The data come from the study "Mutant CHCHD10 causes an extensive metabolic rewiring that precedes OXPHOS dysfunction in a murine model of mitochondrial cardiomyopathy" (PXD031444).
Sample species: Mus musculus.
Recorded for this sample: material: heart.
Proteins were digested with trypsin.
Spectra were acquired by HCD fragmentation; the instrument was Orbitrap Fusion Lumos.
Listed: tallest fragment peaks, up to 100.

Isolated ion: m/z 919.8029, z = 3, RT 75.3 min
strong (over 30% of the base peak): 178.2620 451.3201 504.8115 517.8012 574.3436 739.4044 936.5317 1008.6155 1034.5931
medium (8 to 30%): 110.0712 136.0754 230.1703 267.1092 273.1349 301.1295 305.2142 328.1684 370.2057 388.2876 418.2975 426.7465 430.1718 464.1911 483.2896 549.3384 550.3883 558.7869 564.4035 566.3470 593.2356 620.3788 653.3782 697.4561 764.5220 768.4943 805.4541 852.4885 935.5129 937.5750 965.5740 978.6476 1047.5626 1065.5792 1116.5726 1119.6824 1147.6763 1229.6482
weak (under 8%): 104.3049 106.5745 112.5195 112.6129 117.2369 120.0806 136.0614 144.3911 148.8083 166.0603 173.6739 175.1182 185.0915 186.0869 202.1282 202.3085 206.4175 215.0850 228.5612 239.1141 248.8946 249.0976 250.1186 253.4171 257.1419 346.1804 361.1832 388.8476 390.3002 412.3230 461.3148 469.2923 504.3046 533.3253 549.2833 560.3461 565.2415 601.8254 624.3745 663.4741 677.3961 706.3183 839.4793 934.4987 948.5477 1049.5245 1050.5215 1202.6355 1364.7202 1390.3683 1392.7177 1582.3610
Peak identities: y1 (451.3201); y2 (566.3470); y3 (653.3782); y5 (839.4793); y6 (936.5317); y7 (1065.5792); y8 (1202.6355); y8²⁺ (601.8254); b1 (461.3148); b2 (624.3745); b3 (739.4044); b3²⁺ (370.2057); b4 (852.4885); b4²⁺ (426.7465); b5 (965.5740); b5²⁺ (483.2896); b6 (1116.5726); b6²⁺ (558.7869); b7 (1229.6482); b8 (1392.7177); y7-H2O (1047.5626); b5-NH3 (948.5477); a5 (937.5750); a8 (1364.7202); int. YHE (430.1718); int. YYH (464.1911); int. YYHE (593.2356); imm H (110.0712); imm Y (136.0754); intact tag (305.2142)
ID: [+304.2071]-RYDLLC[+47.9847]LYYHEPVSSDK[+304.2071]
Assignment confidence: fairly confident, 90%
Molecular formula: C111[13C]14H191N25[15N]4O38S
Theoretical neutral mass: 2756.3977 Da
Intensity explained: 40%
Cleavages seen: 15 of 16
Measured neutral mass: 2756.387 Da
Order not shown by the fragments: V13-S14